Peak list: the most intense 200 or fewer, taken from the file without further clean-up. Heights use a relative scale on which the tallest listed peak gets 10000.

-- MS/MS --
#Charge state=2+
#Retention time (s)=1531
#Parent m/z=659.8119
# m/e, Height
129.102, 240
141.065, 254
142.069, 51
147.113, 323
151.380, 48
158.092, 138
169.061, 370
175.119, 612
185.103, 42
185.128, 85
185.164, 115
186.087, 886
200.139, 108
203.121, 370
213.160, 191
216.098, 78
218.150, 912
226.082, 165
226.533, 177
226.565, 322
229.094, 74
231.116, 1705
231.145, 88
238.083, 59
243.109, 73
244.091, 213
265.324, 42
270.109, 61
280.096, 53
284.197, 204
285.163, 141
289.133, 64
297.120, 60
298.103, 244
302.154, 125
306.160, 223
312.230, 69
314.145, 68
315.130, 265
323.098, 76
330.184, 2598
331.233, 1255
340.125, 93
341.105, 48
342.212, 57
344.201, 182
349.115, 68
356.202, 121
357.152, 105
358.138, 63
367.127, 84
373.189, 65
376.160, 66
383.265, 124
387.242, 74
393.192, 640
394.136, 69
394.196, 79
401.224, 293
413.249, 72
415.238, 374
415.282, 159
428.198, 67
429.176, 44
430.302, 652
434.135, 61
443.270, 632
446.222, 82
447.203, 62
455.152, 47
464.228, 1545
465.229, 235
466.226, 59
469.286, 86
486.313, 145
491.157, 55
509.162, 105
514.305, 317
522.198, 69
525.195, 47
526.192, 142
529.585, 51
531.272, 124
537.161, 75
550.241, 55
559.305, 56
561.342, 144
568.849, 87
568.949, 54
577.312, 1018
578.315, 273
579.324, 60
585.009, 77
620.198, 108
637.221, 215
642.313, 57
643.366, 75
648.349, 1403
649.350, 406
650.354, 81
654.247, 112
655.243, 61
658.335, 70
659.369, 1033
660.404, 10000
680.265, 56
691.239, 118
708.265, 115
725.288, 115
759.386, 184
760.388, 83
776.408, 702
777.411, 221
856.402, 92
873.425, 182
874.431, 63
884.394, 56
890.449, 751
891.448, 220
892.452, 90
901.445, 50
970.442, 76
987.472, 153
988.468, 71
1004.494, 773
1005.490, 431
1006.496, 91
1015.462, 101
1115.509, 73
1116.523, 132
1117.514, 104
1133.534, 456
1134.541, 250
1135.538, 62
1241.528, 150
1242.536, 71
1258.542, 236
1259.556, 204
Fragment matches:
158.092	a(2)
169.061	b(2)-NH3
175.119	y(1)
185.128	internal AI
186.087	b(2)
216.098	internal NE-CO
226.082	internal NE-H2O
229.094	internal NN
243.109	internal NQ
244.091	internal NE
289.133	y(2)-NH3
297.120	b(3)-H2O
298.103	b(3)-NH3
306.160	y(2)
314.145	internal NQA
315.130	b(3)
340.125	internal NEN-H2O
357.152	internal NNQ
358.138	internal NEN
393.192	y(3)
394.196	y(3) isotope
429.176	b(4)
446.222	y(4)-H2O
447.203	y(4)-NH3
464.228	y(4)
465.229	y(4) isotope
526.192	b(5)-NH3
559.305	y(5)-H2O
577.312	y(5)
578.315	y(5) isotope
579.324	y(5) 2nd isotope
648.349	y(6)
649.350	y(6) isotope
650.354	y(6) 2nd isotope
654.247	b(6)-NH3
725.288	b(7)-NH3
759.386	y(7)-NH3
760.388	y(7)-NH3 isotope
776.408	y(7)
777.411	y(7) isotope
873.425	y(8)-NH3
874.431	y(8)-NH3 isotope
890.449	y(8)
891.448	y(8) isotope
892.452	y(8) 2nd isotope
987.472	y(9)-NH3
988.468	y(9)-NH3 isotope
1004.494	y(9)
1005.490	y(9) isotope
1006.496	y(9) 2nd isotope
1133.534	y(10)
1134.541	y(10) isotope
1135.538	y(10) 2nd isotope
Peptide candidates:
- ANENNQAIASMR - 99%
Modified residues: none | Mass error: -0.2 ppm | Cleavages seen: 10 of 11 | Protein's organism: Fervidobacterium pennivorans | Order not shown by the fragments: A1-N2

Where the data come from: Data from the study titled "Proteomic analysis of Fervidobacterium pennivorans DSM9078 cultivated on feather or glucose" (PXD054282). The sample was sourced from Fervidobacterium pennivorans DSM 9078. Sample conditions: strain: DSM 9078; genome: CP003260. Enzyme: trypsin. Spectrometer: Orbitrap Exploris 480.